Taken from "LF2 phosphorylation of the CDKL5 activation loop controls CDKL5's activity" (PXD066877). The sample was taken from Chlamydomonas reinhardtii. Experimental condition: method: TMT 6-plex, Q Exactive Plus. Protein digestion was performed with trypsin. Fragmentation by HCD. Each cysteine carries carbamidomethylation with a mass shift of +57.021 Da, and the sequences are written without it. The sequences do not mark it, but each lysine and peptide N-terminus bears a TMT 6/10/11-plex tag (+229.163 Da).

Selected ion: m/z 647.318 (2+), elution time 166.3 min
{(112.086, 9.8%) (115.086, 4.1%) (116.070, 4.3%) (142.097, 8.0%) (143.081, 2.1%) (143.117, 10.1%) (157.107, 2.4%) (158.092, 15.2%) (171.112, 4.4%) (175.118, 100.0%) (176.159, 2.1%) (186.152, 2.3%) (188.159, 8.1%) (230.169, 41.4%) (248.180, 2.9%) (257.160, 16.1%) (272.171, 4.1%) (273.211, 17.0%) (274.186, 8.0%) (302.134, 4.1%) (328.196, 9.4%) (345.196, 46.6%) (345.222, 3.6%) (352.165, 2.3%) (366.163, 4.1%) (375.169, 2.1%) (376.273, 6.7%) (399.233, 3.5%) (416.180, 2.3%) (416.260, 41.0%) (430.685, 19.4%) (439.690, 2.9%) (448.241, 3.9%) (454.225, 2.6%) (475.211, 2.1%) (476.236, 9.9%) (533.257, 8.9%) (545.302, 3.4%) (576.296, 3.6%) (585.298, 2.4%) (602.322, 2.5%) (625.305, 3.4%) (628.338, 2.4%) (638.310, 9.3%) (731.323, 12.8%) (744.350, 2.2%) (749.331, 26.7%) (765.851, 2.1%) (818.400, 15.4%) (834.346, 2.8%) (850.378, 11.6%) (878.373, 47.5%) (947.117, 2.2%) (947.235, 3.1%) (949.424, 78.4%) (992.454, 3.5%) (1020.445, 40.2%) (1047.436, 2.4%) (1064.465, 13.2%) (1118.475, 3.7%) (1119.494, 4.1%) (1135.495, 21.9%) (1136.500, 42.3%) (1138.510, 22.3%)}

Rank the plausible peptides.
DMGDTEAAVR (99%)

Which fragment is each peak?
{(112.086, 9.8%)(R-NH3 immonium) (115.086, 4.1%)(internal AA-CO) (116.070, 4.3%)(unassigned) (142.097, 8.0%)(unassigned) (143.081, 2.1%)(internal AA) (143.117, 10.1%)(internal AV-CO) (157.107, 2.4%)(y1-H2O) (158.092, 15.2%)(y1-NH3) (171.112, 4.4%)(internal AV) (175.118, 100.0%)(y1) (176.159, 2.1%)(unassigned) (186.152, 2.3%)(unassigned) (188.159, 8.1%)(unassigned) (230.169, 41.4%)(tag ion) (248.180, 2.9%)(unassigned) (257.160, 16.1%)(y2-NH3) (272.171, 4.1%)(unassigned) (273.211, 17.0%)(unassigned) (274.186, 8.0%)(y2) (302.134, 4.1%)(internal TEA) (328.196, 9.4%)(y3-NH3) (345.196, 46.6%)(b1) (345.222, 3.6%)(y3) (352.165, 2.3%)(unassigned) (366.163, 4.1%)(unassigned) (375.169, 2.1%)(unassigned) (376.273, 6.7%)(unassigned) (399.233, 3.5%)(y4-NH3) (416.180, 2.3%)(unassigned) (416.260, 41.0%)(y4) (430.685, 19.4%)(unassigned) (439.690, 2.9%)(unassigned) (448.241, 3.9%)(a2) (454.225, 2.6%)(unassigned) (475.211, 2.1%)(unassigned) (476.236, 9.9%)(b2) (533.257, 8.9%)(b3) (545.302, 3.4%)(y5) (576.296, 3.6%)(unassigned) (585.298, 2.4%)(unassigned) (602.322, 2.5%)(unassigned) (625.305, 3.4%)(unassigned) (628.338, 2.4%)(y6-H2O) (638.310, 9.3%)(p-H2O++) (731.323, 12.8%)(b5-H2O) (744.350, 2.2%)(y7-NH3) (749.331, 26.7%)(b5) (765.851, 2.1%)(unassigned) (818.400, 15.4%)(y8) (834.346, 2.8%)(unassigned) (850.378, 11.6%)(a6) (878.373, 47.5%)(b6) (947.117, 2.2%)(unassigned) (947.235, 3.1%)(unassigned) (949.424, 78.4%)(unassigned) (992.454, 3.5%)(a8) (1020.445, 40.2%)(b8) (1047.436, 2.4%)(unassigned) (1064.465, 13.2%)(unassigned) (1118.475, 3.7%)(unassigned) (1119.494, 4.1%)(unassigned) (1135.495, 21.9%)(unassigned) (1136.500, 42.3%)(unassigned) (1138.510, 22.3%)(unassigned)}

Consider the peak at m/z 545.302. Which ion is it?
m/z 545.302 is y5: the last 5 residues (EAAVR), charge 1+.

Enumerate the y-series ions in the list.
y1, y2, y3, y4, y5 and y8.